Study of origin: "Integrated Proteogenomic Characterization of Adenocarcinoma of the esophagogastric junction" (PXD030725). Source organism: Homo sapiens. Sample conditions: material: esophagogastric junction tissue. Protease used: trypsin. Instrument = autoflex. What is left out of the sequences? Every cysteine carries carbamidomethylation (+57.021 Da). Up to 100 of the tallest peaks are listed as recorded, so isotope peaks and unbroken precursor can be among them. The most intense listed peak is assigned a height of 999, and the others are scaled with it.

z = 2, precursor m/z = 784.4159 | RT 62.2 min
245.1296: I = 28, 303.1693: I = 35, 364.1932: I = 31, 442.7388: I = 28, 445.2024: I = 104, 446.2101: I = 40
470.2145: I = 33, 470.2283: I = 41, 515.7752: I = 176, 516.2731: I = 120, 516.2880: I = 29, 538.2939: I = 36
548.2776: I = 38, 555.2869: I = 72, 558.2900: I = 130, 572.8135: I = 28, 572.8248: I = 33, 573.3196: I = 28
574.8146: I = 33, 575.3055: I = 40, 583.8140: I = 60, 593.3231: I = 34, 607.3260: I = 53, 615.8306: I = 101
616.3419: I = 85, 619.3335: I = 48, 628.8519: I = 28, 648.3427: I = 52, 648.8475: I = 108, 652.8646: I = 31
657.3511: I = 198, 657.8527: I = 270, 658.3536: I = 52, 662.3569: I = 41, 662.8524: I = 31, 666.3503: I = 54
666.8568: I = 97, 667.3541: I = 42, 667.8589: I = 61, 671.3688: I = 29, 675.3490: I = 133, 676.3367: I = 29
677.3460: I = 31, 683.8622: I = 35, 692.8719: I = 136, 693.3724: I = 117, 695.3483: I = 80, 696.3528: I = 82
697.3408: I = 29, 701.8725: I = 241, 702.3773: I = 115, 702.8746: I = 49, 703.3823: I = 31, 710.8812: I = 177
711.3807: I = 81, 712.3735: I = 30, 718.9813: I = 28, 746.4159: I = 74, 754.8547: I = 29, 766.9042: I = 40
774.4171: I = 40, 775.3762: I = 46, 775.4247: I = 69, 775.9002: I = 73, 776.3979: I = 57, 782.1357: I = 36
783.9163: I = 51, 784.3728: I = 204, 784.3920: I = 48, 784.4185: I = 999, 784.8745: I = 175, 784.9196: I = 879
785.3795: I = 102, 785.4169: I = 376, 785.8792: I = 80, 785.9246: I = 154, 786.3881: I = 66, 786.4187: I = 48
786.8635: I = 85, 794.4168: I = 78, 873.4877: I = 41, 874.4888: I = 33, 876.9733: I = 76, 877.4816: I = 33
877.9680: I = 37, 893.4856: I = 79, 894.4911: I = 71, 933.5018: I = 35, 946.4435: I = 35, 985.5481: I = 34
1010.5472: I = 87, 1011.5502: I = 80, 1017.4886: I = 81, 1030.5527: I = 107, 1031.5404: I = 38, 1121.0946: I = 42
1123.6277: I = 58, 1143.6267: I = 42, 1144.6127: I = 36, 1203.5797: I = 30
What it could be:
1. FPAEIHVVHLSTAF (prob. 99%)
Calculated mass: 1566.8195 Da
Error: -1.4 ppm
Bond coverage: 12 of 13
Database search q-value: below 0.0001
Protein match: Carbonic anhydrase 9 (CA9, Q16790)
Taxon: Homo sapiens
Measured neutral mass: 1566.817 Da
Fragment ions: 245.1296 b2 | 445.2024 b4 | 446.2101 b4 M+1 | 515.7752 b9^2 | 516.2731 b9^2 M+1 | 538.2939 y5 | 548.2776 internal PAEIH | 558.2900 b5 | 615.8306 b11^2 | 657.3511 b12-18^2 | 657.8527 b12-18^2 M+1 | 658.3536 b12-18^2 M+2 | 662.3569 y12^2 | 662.8524 y12^2 M+1 | 666.3503 b12^2 | 667.3541 a6 | 675.3490 y6 | 677.3460 b6-18 | 692.8719 b13-18^2 | 693.3724 b13-18^2 M+1 | 695.3483 b6 | 701.8725 b13^2 | 702.3773 b13^2 M+1 | 702.8746 b13^2 M+2 | 703.3823 b13^2 M+3 | 710.8812 y13^2 | 711.3807 y13^2 M+1 | 774.4171 y7 | 775.4247 precursor-18^2 | 775.9002 precursor-17^2 | 776.3979 precursor-17^2 M+1 | 784.4185 precursor^2 | 784.9196 precursor^2 M+1 | 785.4169 precursor^2 M+2 | 785.9246 precursor^2 M+3 | 794.4168 b7 | 873.4877 y8 | 874.4888 y8 M+1 | 893.4856 b8 | 894.4911 b8 M+1 | 1010.5472 y9 | 1011.5502 y9 M+1 | 1030.5527 b9 | 1123.6277 y10 | 1143.6267 b10